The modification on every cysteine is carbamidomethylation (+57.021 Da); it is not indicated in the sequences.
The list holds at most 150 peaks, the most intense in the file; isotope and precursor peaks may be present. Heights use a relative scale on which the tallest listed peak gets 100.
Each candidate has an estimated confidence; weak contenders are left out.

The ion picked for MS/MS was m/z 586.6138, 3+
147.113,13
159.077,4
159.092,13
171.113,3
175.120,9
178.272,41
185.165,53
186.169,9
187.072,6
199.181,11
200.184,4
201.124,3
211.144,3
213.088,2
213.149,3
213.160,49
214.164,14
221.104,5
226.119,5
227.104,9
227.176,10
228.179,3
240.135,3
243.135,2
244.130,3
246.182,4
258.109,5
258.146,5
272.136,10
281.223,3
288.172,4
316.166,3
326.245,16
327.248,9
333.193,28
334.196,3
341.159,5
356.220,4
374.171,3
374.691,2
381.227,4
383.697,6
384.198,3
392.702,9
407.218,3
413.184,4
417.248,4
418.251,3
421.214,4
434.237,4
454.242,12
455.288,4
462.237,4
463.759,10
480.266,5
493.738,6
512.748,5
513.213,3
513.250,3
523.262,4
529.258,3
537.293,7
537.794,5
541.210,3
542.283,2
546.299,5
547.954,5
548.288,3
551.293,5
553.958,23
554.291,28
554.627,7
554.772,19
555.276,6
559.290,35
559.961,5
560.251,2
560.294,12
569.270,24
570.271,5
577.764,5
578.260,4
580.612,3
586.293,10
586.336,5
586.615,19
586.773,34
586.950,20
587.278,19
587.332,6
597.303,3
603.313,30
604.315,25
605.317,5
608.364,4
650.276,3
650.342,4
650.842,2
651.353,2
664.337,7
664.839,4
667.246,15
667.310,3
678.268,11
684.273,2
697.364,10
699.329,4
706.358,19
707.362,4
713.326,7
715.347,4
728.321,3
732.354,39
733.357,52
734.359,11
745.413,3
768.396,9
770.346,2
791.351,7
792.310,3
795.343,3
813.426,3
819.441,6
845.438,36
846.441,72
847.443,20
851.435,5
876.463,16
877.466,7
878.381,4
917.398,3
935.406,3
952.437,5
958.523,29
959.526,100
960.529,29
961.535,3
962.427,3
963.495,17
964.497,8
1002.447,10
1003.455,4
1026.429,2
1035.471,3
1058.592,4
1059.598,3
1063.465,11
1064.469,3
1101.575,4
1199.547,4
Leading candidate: RDS[Phospho]LDKSGLFPEWK
Chance of being right: 99%
Chemical formula: C76H117N20O26P; Calculated monoisotopic mass: 1756.8186 Da; Matched intensity: 31%; Backbone bonds with an ion: 10 of 13; Observed mass: 1756.820 Da
Annotated peaks: 147.11 -> y1 | 159.09 -> imm W | 240.14 -> internal-SGL-H2O | 258.15 -> internal-SGL | 272.14 -> b2 | 316.17 -> y2-NH3 | 333.19 -> y2 | 334.20 -> y2 13C | 341.16 -> b3-H3PO4 | 374.17 -> internal-FPE | 392.70 -> b7-H3PO4^2 | 413.18 -> internal-PEW | 421.21 -> b8-H3PO4^2 | 454.24 -> b4-H3PO4 | 462.24 -> y3 | 537.29 -> y9-H2O^2 | 537.79 -> y9-H2O^2 13C | 546.30 -> y9^2 | 551.29 -> b10-H3PO4^2 | 553.96 -> prec-H3PO4^3 | 554.29 -> prec-H3PO4^3 13C | 554.63 -> prec-H3PO4^3 13C2 | 559.29 -> y4 | 560.25 -> internal-FPEW | 560.29 -> y4 13C | 569.27 -> b5-H3PO4 | 570.27 -> b5-H3PO4 13C | 580.61 -> prec-H2O^3 | 586.62 -> prec^3 | 586.95 -> prec^3 13C | 587.28 -> prec^3 13C2 | 664.34 -> b12-H3PO4^2 | 664.84 -> b12-H3PO4^2 13C | 667.25 -> b5 | 697.36 -> b6-H3PO4 | 706.36 -> y5 | 707.36 -> y5 13C | 713.33 -> b12^2 | 795.34 -> b6 | 819.44 -> y6 | 876.46 -> y7 | 877.47 -> y7 13C | 963.50 -> y8 | 964.50 -> y8 13C | 1101.58 -> b10-H3PO4 | 1199.55 -> b10

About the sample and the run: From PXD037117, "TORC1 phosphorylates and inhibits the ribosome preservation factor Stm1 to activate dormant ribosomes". The study covers Saccharomyces cerevisiae and Homo sapiens. Sample conditions: extract: phosphopeptides (Fe(III)-IMAC enrichment). Mass spectrometer used: Orbitrap Fusion Lumos.